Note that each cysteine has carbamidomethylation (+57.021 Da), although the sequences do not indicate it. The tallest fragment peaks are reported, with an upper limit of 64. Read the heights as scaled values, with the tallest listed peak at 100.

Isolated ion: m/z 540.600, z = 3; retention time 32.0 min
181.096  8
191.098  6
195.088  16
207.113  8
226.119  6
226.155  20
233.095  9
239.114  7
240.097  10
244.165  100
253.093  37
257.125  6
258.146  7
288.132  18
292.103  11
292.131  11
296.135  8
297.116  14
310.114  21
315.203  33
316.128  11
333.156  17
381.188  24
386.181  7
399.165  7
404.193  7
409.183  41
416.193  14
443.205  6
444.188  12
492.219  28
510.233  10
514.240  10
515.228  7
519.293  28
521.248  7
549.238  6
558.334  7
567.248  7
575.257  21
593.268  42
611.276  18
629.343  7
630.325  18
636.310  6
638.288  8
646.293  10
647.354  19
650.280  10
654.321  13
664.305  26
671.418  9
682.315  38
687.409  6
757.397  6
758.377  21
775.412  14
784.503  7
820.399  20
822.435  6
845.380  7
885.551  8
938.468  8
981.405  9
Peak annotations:
244.165 → y2
315.203 → y3
519.293 → y5
647.354 → y6
775.412 → y7
938.468 → y8
253.093 → b2
310.114 → b3
409.183 → b4
510.233 → b5
611.276 → b6
682.315 → b7
845.380 → b8
226.155 → y2-H2O
630.325 → y6-NH3
758.377 → y7-NH3
292.103 → b3-H2O
492.219 → b5-H2O
593.268 → b6-H2O
664.305 → b7-H2O
381.188 → a4
654.321 → a7
257.125 → int. QQ
258.146 → int. GVT
292.131 → int. YQ
333.156 → int. QGF
404.193 → int. QGFA
Match: HDGVTTAYQQGFAPK [99%]
PTMs: none
Molecular formula: C72H106N20O23
Calculated monoisotopic mass: 1618.7740 Da
Cleavages seen: 11 of 14
Protein match: P27 protein (LMXM_32_1070, E9B3U1)
Location: 37-51
Organism: Leishmania mexicana
Precursor neutral mass: 1618.778 Da

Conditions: The sample material stems from Leishmania mexicana MHOM/GT/2001/U1103. Experimental condition: strain: MHOM/GT/2001/U1103 Cas9 T7; material: flagellar skeletons (axonemes) of promastigotes; genotype: parental (Cas9 T7); extract: detergent- and salt-insoluble flagellar skeleton fraction. enzyme=trypsin. Setup: Q Exactive, HCD.